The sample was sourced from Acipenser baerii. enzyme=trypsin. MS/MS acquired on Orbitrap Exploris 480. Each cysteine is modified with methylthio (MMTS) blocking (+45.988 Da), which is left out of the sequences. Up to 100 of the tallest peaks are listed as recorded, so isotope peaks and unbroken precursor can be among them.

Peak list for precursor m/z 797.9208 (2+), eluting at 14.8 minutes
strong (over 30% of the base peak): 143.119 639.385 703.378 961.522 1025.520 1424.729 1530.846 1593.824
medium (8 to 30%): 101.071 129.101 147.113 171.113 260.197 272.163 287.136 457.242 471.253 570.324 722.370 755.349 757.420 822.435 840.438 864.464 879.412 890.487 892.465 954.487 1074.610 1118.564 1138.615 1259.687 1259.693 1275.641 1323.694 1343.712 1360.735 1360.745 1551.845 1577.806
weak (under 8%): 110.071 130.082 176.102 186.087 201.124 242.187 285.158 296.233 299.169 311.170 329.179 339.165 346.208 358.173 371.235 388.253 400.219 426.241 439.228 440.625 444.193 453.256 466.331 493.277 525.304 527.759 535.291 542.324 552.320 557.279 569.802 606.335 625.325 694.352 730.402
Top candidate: AVTGQLANHPAM[Oxidation]QIK (near certain, 99%)
Mods: oxidation on M12; Elemental formula: C68H115N21O21S; Explained intensity: 65%; Protein: Vitellogenin (EOD39_12989, A0A662YPP2); Residues: 1244-1258
Assignments: 101.071 = Imm-Q, 110.071 = Imm-H, 129.101 = y1-18, 143.119 = a2, 147.113 = y1, 171.113 = b2, 186.087 = GQ internal, 201.124 = VT internal, 242.187 = y2-18, 260.197 = y2, 272.163 = b3, 287.136 = TGQ internal, 299.169 = GQL internal, 311.170 = b4-18, 329.179 = b4, 371.235 = y3-17, 388.253 = y3, 400.219 = TGQL internal, 439.228 = b5-18, 444.193 = PAM[Oxidation]Q internal, 457.242 = b5, 535.291 = y4, 552.320 = b6-18, 557.279 = PAM[Oxidation]QI internal, 569.802 = y10(2+), 570.324 = b6, 606.335 = y5, 625.325 = y11-17(2+), 639.385 = y6-64, 703.378 = y6, 840.438 = y7, 864.464 = a9, 890.487 = y8-64, 892.465 = b9, 954.487 = y8, 961.522 = y9-64, 1025.520 = y9, 1074.610 = y10-64, 1138.615 = y10, 1259.687 = y12-64, 1323.694 = y12, 1360.735 = y13-64, 1424.729 = y13